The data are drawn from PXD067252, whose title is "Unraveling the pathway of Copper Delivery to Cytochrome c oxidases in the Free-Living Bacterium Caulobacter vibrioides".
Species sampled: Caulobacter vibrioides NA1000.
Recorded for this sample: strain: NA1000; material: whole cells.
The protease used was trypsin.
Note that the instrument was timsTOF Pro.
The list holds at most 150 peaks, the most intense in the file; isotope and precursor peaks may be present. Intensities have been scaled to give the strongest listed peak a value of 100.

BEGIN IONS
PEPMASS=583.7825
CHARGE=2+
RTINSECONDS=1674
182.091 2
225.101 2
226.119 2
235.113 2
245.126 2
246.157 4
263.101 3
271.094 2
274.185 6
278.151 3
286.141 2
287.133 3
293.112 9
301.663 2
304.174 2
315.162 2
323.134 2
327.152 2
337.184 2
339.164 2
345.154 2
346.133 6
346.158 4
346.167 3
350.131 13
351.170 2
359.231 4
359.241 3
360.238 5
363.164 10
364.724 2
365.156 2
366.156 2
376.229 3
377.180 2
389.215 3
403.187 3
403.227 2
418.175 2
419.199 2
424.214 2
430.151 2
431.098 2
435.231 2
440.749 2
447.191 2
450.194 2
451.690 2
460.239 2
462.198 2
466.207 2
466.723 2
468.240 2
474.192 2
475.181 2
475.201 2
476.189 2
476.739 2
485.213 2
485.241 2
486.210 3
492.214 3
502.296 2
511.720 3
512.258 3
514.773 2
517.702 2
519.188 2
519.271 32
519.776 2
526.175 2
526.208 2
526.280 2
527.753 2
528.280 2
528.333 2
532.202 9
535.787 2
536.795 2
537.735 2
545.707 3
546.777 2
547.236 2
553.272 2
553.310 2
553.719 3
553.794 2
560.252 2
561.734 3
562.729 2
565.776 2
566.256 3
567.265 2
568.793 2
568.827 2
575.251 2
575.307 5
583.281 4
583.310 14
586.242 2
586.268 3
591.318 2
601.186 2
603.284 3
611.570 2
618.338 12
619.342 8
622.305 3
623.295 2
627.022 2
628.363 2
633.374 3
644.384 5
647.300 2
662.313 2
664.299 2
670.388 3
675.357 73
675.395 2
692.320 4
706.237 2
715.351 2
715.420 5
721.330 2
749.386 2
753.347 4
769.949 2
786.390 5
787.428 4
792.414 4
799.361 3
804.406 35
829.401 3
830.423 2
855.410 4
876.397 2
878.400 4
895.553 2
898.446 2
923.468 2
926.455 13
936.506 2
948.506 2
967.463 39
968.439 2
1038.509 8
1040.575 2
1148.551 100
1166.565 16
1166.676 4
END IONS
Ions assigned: b2-H2O (182.091), y2 (246.157), int. EGV (286.141), b3-H2O (345.154), y3 (359.241), b3 (363.164), b4-H2O (474.192), b4-NH3 (475.181), b4 (492.214), y4 (519.271), b5-NH3 (532.202), y5 (618.338), y5 iso1 (619.342), y6 (675.357), y7-H2O (786.390), y7 (804.406), y8 (967.463), y9 (1038.509), p (1166.565)
Best match: QAYEGVC(cam)IAR
Confidence in the match: secure, 99%
Formula: C49H79N15O16S